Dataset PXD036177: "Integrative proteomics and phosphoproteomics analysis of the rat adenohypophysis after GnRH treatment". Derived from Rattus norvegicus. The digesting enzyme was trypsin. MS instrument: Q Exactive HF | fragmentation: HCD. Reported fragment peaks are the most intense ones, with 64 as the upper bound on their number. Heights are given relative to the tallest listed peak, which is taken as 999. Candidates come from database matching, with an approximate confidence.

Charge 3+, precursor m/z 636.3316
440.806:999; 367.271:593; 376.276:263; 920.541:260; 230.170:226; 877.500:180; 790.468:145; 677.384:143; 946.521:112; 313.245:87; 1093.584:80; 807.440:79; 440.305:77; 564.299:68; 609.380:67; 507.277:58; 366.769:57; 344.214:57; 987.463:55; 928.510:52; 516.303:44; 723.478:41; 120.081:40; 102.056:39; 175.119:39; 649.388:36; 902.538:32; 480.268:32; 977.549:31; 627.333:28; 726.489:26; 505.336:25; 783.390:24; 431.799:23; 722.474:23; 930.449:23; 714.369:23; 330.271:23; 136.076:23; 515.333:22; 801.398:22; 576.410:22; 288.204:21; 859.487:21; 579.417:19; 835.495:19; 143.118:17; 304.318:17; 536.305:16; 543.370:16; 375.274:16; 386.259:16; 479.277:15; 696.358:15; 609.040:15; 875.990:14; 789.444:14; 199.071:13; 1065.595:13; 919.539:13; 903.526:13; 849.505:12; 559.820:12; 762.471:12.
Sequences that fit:
1) [TMT6plex]-SYFSSEGIEYNIIR (very likely)
Elemental formula: C84[13C]4H132N19[15N]O27 | Calculated mass: 1905.9675 Da | Intensity explained: 16% | Backbone bonds with an ion: 10 of 13 | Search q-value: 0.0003 | From protein: Glucosylceramidase (Gba1, B2RYC9) | Protein positions: 126-139 | Organism: Rattus norvegicus | Observed mass: 1905.973 Da
Identified fragments:
175.119,y1
288.204,y2
515.333,y4
807.440,y6
977.549,y8
480.268,b2
627.333,b3
714.369,b4
801.398,b5
930.449,b6
987.463,b7
696.358,b4-H2O
783.390,b5-H2O
102.056,E immonium
120.081,F immonium
136.076,Y immonium
230.170,intact tag